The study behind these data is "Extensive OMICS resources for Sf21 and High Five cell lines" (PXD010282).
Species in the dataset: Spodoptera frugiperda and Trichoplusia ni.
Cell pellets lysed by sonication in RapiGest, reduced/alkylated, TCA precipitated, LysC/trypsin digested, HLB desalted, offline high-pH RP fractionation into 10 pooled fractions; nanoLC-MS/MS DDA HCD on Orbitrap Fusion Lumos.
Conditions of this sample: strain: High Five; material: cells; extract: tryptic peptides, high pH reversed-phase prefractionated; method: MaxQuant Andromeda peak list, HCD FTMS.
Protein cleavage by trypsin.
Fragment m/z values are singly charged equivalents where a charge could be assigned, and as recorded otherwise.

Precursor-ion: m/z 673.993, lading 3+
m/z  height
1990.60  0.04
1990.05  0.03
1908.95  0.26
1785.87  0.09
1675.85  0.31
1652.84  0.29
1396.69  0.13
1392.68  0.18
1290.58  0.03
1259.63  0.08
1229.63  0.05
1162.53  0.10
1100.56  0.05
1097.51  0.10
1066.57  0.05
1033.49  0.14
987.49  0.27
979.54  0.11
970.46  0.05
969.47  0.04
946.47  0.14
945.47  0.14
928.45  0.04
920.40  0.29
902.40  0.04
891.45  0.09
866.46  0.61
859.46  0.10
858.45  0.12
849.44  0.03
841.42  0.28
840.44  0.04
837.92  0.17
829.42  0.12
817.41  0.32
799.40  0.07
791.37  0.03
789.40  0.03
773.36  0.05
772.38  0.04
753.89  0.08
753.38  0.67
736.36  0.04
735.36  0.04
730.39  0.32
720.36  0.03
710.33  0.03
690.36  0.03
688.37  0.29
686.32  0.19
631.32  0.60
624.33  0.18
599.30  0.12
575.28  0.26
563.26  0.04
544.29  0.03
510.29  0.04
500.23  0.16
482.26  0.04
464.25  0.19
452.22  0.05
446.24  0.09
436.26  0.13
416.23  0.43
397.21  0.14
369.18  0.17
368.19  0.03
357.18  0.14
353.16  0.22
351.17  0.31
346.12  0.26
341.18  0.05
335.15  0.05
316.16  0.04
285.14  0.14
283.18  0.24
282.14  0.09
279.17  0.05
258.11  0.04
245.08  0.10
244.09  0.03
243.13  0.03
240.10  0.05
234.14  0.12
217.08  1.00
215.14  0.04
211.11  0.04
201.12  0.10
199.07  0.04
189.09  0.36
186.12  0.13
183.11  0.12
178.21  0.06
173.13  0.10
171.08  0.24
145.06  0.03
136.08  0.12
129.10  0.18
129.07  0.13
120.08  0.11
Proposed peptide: TDEPGKYEIEQVSQHFI
Confidence: confident, 99%
Close rivals: n/a
Molecular formula: C90H134N22O31; Calculated mass: 2018.9585 Da; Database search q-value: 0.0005; Neutral mass: 2018.957 Da; Cleavage: one end was not made by the enzyme; Order not fixed by the main ion series: T1-D2, G5-K6, F16-I17
Peaks accounted for:
120.08	imm F
136.08	imm Y
186.12	internal-GK
189.09	a2
199.07	b2-H2O
215.14	internal-EI-CO
217.08	b2
240.10	internal-EQ-H2O
243.13	internal-EI
245.08	internal-DE
258.11	internal-EQ
279.17	y2
283.18	internal-PGK
285.14	internal-HF
316.16	y5++
335.15	internal-SQH-H2O
346.12	b3
353.16	internal-SQH
357.18	internal-EQV
416.23	y3
446.24	internal-PGKY
452.22	internal-VSQH
500.23	internal-SQHF
544.29	y4
575.28	internal-PGKYE
631.32	y5
686.32	b12-H2O++
688.37	internal-PGKYEI
730.39	y6
789.40	y13++
829.42	y14-NH3++
837.92	y14++
840.44	y7-H2O
841.42	y7-NH3
858.45	y7
902.40	b8-H2O
920.40	b8
969.47	y8-H2O
970.46	y8-NH3
987.49	y8
1033.49	b9
1162.53	b10
1229.63	y10
1290.58	b11
1392.68	y11
1785.87	y15-H2O